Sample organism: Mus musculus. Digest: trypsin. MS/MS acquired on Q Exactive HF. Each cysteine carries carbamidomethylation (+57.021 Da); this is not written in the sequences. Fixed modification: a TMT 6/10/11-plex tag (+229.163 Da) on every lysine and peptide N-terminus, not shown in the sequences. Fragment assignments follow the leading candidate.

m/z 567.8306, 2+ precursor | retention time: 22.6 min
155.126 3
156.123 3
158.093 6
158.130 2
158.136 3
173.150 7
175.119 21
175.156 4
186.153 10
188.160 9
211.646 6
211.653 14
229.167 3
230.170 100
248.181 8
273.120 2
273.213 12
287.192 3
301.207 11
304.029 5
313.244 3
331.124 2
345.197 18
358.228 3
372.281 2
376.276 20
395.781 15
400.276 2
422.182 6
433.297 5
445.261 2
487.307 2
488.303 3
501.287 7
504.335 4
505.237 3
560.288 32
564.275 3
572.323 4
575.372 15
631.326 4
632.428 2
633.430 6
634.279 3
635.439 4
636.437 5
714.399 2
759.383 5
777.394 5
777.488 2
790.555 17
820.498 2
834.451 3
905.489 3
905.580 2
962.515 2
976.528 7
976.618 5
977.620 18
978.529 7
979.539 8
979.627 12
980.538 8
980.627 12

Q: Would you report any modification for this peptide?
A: No, nothing to report.

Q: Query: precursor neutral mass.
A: 1133.647 Da, from (m/z − 1.00728) × 2.

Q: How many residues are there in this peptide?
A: Residues: 7.

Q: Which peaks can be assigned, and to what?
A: 230.170: cleaved tag, 273.213: a1, 301.207: b1, 331.124: int GSDA, 358.228: b2, 376.276: y1, 445.261: b3, 487.307: y2-NH3, 504.335: y2, 560.288: b4, 575.372: y3, 631.326: b5, 759.383: b6, 834.451: y6

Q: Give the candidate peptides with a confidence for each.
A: AGSDAQK (prob. 99%)

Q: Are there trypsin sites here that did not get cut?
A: There are none.

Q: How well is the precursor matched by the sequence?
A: The m/z calculates to 567.8296, so the error is +1.8 ppm.

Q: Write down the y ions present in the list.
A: y1, y2, y3 and y6.